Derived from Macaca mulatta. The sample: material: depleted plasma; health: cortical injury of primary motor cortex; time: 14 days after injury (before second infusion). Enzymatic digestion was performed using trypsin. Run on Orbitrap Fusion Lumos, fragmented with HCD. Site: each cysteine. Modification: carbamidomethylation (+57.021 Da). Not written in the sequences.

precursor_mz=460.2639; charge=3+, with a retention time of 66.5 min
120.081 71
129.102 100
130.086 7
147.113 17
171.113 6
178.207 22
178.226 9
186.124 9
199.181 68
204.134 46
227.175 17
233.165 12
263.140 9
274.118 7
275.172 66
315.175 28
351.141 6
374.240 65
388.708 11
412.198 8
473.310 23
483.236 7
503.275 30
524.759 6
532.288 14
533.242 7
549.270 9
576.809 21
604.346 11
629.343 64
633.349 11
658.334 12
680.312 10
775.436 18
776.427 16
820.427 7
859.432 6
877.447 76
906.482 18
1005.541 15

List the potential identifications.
{"LLFKGSEMVVAGK": "almost certain"}

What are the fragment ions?
120.081,F immonium
129.102,y1-H2O
130.086,y1-NH3
147.113,y1
171.113,int(VA)
186.124,y2-H2O
199.181,a2
204.134,y2
227.175,b2
275.172,y3
374.240,b3
473.310,y5
503.275,b9^2
576.809,y11^2
604.346,y6
633.349,y12^2
775.436,b7
820.427,y8
859.432,y9-H2O
877.447,y9
906.482,b8
1005.541,b9